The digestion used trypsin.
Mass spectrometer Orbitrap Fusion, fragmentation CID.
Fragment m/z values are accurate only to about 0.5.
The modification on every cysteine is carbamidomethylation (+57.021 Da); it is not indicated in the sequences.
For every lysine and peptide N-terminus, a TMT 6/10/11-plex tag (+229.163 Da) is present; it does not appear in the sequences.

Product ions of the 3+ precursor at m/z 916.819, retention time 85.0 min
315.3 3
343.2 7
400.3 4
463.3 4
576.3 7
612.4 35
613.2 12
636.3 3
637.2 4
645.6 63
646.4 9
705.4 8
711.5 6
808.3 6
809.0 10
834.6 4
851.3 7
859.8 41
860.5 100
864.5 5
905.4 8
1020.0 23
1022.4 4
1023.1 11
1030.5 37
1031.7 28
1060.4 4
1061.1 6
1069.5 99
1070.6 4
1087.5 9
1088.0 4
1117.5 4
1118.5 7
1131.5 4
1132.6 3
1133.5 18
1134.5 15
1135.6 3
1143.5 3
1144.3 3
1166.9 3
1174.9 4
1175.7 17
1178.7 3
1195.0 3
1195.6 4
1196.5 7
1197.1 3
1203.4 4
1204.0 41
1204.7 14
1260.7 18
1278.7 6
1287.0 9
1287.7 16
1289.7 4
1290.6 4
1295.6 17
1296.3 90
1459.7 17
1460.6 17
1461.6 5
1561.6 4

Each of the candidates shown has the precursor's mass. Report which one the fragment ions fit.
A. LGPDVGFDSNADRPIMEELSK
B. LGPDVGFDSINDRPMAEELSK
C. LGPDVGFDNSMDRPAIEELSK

B, sequence LGPDVGFDSINDRPMAEELSK.

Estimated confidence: 0.99
Fragment matches:
mz,ion
463.3,y2
576.3,y3
705.4,y4
834.6,y5
905.4,y6
1133.5,y8
1289.7,y9
645.6,y9^2+
859.8,y13^2+
1020.0,y16^2+
1069.5,y17^2+
1204.0,y20^2+
343.2,b1
400.3,b2
612.4,b4
711.5,b5
1030.5,b8
1117.5,b9
1459.7,b12
1087.5,b18^2+
1143.5,b19^2+
315.3,a1
613.2,b4 M+1
1031.7,b8 M+1
1134.5,y8 M+1
1290.6,y9 M+1
1460.6,b12 M+1